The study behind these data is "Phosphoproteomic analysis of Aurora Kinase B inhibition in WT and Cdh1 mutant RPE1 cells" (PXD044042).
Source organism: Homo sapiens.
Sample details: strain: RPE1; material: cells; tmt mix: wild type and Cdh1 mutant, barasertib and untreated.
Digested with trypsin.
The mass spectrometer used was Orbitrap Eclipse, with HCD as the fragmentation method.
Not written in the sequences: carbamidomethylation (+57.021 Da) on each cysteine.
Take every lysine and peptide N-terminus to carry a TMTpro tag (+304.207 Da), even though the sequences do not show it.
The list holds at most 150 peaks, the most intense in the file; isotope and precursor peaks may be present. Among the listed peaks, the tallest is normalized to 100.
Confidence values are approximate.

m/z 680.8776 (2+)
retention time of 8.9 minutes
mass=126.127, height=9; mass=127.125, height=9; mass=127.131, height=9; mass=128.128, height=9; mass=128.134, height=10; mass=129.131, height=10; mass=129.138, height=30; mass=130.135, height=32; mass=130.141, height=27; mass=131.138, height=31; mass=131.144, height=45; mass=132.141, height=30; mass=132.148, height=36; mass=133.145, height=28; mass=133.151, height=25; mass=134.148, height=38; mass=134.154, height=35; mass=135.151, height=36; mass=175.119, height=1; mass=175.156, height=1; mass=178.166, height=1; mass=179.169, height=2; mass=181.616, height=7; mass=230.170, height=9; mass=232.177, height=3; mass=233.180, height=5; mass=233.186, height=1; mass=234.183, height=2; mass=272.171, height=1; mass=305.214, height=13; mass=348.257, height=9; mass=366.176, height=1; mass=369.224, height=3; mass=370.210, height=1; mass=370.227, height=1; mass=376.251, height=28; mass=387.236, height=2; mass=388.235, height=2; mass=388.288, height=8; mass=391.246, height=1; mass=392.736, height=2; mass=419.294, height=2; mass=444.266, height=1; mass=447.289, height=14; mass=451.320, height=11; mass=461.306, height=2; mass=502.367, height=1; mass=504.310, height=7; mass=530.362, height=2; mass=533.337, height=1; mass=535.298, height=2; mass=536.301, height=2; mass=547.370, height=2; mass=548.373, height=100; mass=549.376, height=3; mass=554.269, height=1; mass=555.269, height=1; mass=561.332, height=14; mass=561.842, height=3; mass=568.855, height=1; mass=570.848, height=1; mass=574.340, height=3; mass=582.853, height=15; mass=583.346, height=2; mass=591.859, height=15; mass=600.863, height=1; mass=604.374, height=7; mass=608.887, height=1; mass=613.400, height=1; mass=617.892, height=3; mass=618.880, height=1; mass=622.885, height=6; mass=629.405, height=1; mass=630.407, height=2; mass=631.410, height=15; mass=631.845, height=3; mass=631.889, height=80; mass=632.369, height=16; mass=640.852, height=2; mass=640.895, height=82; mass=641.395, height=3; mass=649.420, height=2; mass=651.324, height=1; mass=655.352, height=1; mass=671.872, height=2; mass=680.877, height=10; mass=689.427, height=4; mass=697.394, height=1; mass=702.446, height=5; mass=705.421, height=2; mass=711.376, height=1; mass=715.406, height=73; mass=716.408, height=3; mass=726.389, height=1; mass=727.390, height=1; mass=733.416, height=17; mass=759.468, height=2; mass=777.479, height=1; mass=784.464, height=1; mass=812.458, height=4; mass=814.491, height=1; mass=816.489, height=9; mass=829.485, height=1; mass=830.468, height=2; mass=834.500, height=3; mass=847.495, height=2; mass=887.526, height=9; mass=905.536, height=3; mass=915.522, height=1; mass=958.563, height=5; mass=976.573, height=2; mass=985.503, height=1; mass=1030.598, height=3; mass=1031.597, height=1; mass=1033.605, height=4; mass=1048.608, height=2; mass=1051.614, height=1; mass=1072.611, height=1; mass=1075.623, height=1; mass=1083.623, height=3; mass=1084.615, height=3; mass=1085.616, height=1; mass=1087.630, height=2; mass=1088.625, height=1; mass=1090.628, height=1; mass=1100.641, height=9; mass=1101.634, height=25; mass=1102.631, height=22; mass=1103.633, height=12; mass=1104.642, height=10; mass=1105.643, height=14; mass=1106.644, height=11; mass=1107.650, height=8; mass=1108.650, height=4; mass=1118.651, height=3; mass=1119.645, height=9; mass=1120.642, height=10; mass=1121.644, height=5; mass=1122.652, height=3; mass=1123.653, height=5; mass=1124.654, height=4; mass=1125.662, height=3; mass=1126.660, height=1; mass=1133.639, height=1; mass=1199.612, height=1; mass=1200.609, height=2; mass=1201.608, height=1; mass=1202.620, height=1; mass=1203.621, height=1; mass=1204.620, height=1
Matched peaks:
126.127: tag reporter
127.125: tag reporter
127.131: tag reporter
128.128: tag reporter
128.134: tag reporter
129.131: tag reporter
129.138: tag reporter
130.135: tag reporter
130.141: tag reporter
131.138: tag reporter
131.144: tag reporter
132.141: tag reporter
132.148: tag reporter
133.145: tag reporter
133.151: tag reporter
134.148: tag reporter
134.154: tag reporter
135.151: tag reporter
305.214: cleaved tag
348.257: a1
376.251: b1
419.294: a2
444.266: y7-H3PO4++
447.289: b2
451.320: y1
504.310: b3
530.362: y2-H2O
533.337: a4
548.373: y2
549.376: y2 13C
561.332: b4
604.374: a5
631.410: y3-H3PO4
631.889: precursor-H3PO4++
632.369: b5
671.872: precursor-H2O++
680.877: precursor++
702.446: y4-H3PO4
711.376: y3-H2O
715.406: b6-H3PO4
716.408: b6-H3PO4 13C
759.468: y5-H3PO4
812.458: b7-H3PO4
816.489: y6-H3PO4
887.526: y7-H3PO4
985.503: y7
Possible sequences:
  AAGGAT[Phospho]PK | 99%
Mods: phosphorylation on T6 | Monoisotopic mass: 1359.7409 Da | Error: -0.2 ppm | From protein: Histone H1.2 (H1-2, P16403) | Protein's organism: Homo sapiens